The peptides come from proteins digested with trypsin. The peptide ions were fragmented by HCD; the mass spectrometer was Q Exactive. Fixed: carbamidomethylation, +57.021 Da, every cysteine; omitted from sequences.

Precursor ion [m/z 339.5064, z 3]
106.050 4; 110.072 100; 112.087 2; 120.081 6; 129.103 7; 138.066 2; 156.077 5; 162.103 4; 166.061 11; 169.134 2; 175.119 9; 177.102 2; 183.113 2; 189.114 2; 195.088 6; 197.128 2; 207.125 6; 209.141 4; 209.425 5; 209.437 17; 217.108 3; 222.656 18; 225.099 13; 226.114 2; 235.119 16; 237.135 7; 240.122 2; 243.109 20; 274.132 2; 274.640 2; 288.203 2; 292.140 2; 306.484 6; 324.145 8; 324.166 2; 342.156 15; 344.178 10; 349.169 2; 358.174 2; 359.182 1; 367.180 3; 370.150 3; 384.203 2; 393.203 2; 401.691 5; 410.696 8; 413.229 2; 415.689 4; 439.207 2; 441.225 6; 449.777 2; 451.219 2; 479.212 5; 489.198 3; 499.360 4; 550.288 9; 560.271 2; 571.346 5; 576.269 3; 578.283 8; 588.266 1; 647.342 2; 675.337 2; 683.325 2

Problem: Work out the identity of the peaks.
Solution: immonium H = 110.072, y2 = 243.109, int. HGF = 342.156, y2-H2O = 225.099, y7 2+ = 410.696, int. GFHV = 441.225, y8 3+ = 306.484, immonium F = 120.081, y7-H2O 2+ = 401.691, int. HGFH = 479.212, y1 = 106.050, int. PHGFH = 576.269, a2 = 169.134, y6 = 683.325, y3-H2O = 324.166, y7 3+ = 274.132, int. PHG = 292.140, int. FHV = 384.203, b2 = 197.128, b6 = 675.337, y4 2+ = 240.122, int. PHGF = 439.207, a6 = 647.342

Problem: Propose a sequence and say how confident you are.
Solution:
#1 VPHGFHVHS 99%